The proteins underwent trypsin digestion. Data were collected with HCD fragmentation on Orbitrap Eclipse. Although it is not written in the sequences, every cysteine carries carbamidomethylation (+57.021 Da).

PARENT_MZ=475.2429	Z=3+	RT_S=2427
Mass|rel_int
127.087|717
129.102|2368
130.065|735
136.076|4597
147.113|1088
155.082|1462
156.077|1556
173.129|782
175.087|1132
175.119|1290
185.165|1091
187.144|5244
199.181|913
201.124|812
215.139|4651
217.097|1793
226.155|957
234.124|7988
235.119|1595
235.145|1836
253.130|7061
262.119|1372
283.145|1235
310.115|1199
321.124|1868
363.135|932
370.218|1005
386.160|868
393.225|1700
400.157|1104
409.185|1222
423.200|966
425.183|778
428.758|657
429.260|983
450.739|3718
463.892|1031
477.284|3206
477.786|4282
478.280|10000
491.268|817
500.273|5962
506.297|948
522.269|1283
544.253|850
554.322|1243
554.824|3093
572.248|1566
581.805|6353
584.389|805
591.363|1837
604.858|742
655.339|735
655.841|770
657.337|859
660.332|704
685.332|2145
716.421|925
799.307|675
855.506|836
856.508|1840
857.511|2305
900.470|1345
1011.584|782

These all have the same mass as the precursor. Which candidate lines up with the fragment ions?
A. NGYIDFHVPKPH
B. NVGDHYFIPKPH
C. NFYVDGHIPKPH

C, that is, NFYVDGHIPKPH. b and y ions with a match: 4 for A, 7 for B and 12 for C.

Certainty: near certain, 99%
Fragment matches: imm. Y 136.076, y1 156.077, int. PK 226.155, a2 234.124, y2-H2O 235.119, y2 253.130, b2 262.119, int. DGH 310.115, y7++ 393.225, int. VDGH 409.185, int. DGHI 423.200, b3 425.183, y8++ 450.739, y4 478.280, y9-H2O++ 491.268, y9++ 500.273, y10++ 581.805, y5 591.363, y11++ 655.339, y11++ M+1 655.841, y8 900.470